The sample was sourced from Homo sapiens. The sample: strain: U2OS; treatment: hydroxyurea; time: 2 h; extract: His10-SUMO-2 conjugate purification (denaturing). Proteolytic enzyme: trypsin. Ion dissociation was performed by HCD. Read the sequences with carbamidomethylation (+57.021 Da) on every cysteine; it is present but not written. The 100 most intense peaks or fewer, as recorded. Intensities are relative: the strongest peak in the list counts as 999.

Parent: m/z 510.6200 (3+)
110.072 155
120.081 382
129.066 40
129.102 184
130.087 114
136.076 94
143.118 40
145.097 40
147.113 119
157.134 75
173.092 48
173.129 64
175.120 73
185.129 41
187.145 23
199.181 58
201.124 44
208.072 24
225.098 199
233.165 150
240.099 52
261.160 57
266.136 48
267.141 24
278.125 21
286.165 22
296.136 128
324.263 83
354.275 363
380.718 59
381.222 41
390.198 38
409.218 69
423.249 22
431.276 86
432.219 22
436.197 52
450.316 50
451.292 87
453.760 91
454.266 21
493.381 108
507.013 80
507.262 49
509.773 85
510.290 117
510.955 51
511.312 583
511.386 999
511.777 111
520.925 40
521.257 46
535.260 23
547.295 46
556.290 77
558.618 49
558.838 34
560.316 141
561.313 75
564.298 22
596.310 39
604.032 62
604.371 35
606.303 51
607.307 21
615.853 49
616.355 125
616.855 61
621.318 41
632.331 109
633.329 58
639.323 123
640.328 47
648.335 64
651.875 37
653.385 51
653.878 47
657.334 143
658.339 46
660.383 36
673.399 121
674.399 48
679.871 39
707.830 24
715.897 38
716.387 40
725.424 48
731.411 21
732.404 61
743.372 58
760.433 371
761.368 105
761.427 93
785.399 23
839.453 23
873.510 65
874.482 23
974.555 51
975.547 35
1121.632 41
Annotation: y1 = 147.113 | y3 = 431.276 | y4 = 560.316 | y5 = 673.399 | y6 = 760.433 | y6^2+ = 380.718 | y7 = 873.510 | y8 = 974.555 | y9 = 1121.632 | y11^2+ = 653.385 | b2 = 225.098 | b3 = 296.136 | b4 = 409.218 | b5 = 556.290 | b6 = 657.334 | y1-H2O = 129.102 | y1-NH3 = 130.087 | b3-H2O = 278.125 | b6-H2O = 639.323 | b8-H2O = 839.453 | a4 = 381.222 | imm H = 110.072 | imm F = 120.081 | b6-H2O M+1 = 640.328 | b6 M+1 = 658.339 | y5 M+1 = 674.399
Interpretation: SHAIFTISLEQRK
Reliability: toss-up
Alternative assignments: SHAIFTISIEQRK (toss-up)